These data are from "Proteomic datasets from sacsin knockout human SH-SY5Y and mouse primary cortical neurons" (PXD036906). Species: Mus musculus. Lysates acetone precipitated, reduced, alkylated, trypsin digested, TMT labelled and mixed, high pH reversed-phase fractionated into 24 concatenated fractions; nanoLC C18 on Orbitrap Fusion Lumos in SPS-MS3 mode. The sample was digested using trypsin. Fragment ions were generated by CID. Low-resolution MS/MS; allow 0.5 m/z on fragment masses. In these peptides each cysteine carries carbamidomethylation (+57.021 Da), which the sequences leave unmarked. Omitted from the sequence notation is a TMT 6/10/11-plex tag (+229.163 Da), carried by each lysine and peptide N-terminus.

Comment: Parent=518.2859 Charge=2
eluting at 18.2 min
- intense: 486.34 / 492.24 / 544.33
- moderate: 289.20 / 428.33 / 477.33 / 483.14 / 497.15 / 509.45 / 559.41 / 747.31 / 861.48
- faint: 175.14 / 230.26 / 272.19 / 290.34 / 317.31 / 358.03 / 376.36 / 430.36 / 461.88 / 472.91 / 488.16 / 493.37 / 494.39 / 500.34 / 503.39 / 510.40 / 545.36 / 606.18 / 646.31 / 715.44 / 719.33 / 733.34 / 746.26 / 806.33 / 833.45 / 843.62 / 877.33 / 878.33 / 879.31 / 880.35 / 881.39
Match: SLESSQR [confident]
Molecular formula: C39[13C]4H75N12[15N]O16 | Theoretical neutral mass: 1034.5559 Da | Share of listed intensity explained: 21% | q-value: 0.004 | Taxon: Mus musculus | Order not fixed by the main ion series: L2-E3
Fragment annotation: 509.45 prec-H2O++; 559.41 b3; 477.33 y4; 289.20 a1; 861.48 b6; 646.31 b4; 733.34 b5; 175.14 y1; 719.33 y6